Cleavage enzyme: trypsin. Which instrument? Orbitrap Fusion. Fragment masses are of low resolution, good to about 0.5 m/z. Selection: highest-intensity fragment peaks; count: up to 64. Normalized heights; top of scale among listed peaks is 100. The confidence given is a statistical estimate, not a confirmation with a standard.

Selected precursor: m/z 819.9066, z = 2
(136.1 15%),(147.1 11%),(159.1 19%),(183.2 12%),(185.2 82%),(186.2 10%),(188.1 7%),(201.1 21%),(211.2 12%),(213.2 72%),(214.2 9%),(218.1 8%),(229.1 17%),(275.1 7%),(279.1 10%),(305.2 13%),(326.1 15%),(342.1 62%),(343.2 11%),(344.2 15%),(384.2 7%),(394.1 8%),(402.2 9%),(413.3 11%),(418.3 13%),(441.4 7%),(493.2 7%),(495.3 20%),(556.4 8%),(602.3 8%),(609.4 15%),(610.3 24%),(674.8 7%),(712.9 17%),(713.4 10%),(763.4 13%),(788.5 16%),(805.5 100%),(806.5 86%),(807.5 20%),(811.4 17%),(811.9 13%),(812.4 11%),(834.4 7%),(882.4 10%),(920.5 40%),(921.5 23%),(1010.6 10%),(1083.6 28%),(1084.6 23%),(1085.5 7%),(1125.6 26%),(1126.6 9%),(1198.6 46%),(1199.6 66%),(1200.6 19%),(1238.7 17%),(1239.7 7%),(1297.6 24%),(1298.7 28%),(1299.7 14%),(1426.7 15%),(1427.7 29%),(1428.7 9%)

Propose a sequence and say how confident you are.
LVEVDYDPVNGYQK
Conf.: very high, 99%

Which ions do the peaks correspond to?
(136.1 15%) imm. Y,(147.1 11%) y1,(159.1 19%) none,(183.2 12%) none,(185.2 82%) a2,(186.2 10%) none,(188.1 7%) none,(201.1 21%) none,(211.2 12%) none,(213.2 72%) b2,(214.2 9%) none,(218.1 8%) none,(229.1 17%) none,(275.1 7%) y2,(279.1 10%) none,(305.2 13%) none,(326.1 15%) none,(342.1 62%) b3,(343.2 11%) none,(344.2 15%) none,(384.2 7%) none,(394.1 8%) none,(402.2 9%) none,(413.3 11%) a4,(418.3 13%) none,(441.4 7%) b4,(493.2 7%) none,(495.3 20%) y4,(556.4 8%) b5,(602.3 8%) none,(609.4 15%) y5,(610.3 24%) none,(674.8 7%) none,(712.9 17%) none,(713.4 10%) none,(763.4 13%) y13^2+,(788.5 16%) y7-NH3,(805.5 100%) y7,(806.5 86%) none,(807.5 20%) none,(811.4 17%) none,(811.9 13%) none,(812.4 11%) none,(834.4 7%) b7,(882.4 10%) none,(920.5 40%) y8,(921.5 23%) y8 isotope,(1010.6 10%) none,(1083.6 28%) y9,(1084.6 23%) y9 isotope,(1085.5 7%) none,(1125.6 26%) none,(1126.6 9%) none,(1198.6 46%) y10,(1199.6 66%) none,(1200.6 19%) none,(1238.7 17%) none,(1239.7 7%) none,(1297.6 24%) y11,(1298.7 28%) none,(1299.7 14%) none,(1426.7 15%) y12,(1427.7 29%) none,(1428.7 9%) none

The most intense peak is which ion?
m/z 805.5 is assigned as y7, that is, the last 7 residues (PVNGYQK), charge 1+.

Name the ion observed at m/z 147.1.
m/z 147.1, ion y1, the last residue (K), charge 1+.